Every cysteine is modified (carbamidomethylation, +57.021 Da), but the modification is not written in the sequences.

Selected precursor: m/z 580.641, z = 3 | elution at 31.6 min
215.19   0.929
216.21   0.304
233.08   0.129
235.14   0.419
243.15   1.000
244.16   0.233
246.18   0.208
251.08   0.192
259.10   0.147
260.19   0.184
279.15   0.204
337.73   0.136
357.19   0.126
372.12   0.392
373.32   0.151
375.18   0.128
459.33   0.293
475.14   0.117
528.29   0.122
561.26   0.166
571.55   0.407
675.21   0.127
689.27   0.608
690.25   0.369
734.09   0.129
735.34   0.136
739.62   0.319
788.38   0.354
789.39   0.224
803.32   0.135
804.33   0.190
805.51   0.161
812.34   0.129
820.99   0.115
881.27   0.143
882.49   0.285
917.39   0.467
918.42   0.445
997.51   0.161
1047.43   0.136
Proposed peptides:
  VYSAGIEAHGLNPNAVK (confidence 0.80)
  anything else (confidence 0.20)
Peak identities: a2 at 235.14 | y2 at 246.18 | y9²⁺ at 475.14 | y5 at 528.29 | y15²⁺ at 739.62 | b16-H2O²⁺ at 788.38 | y8 at 812.34 | y16²⁺ at 820.99

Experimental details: Sample: Bacillus subtilis subsp. subtilis NCIB 3610 = ATCC 6051 = DSM 10. enzyme=trypsin. Ions fragmented via HCD. Fragment m/z values are accurate only to about 0.5.